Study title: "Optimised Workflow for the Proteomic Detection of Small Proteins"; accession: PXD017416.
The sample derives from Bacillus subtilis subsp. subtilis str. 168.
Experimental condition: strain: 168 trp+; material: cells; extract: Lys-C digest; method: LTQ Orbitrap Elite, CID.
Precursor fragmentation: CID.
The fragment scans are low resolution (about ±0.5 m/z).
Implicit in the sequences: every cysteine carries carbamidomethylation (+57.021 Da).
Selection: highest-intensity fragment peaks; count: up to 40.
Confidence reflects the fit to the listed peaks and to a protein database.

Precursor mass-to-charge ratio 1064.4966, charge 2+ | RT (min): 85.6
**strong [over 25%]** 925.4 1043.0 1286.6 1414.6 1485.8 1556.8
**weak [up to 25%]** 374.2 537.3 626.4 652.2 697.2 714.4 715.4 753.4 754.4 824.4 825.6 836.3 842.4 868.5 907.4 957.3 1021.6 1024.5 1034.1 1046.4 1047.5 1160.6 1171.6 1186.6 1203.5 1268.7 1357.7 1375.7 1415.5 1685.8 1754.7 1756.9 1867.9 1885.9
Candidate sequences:
1) AK[+43.0058]EAEAAGADFVGDTDYINK (prob. 65%)
2) [+43.0058]-AKEAEAAGADFVGDTDYINK (prob. 25%)
Same sequence; the site is what is uncertain.
Protein: Large ribosomal subunit protein uL1 (rplA, Q06797); Location: 84-103; Organism: Bacillus subtilis
Peaks accounted for (top candidate):
* 374.2 = y3
* 537.3 = y4
* 626.4 = b6-NH3
* 652.2 = y5
* 714.4 = b7
* 753.4 = y6 or b8-H2O
* 824.4 = b9-H2O
* 842.4 = b9
* 868.5 = y7
* 907.4 = y8-H2O
* 925.4 = y8
* 957.3 = b10
* 1024.5 = y9
* 1171.6 = y10
* 1186.6 = b12-NH3
* 1203.5 = b12
* 1268.7 = y11-H2O
* 1286.6 = y11
* 1357.7 = y12
* 1375.7 = b14
* 1414.6 = y13
* 1415.5 = y13 13C
* 1485.8 = y14
* 1556.8 = y15
* 1685.8 = y16
* 1754.7 = b17
* 1756.9 = y17
* 1867.9 = b18
* 1885.9 = y18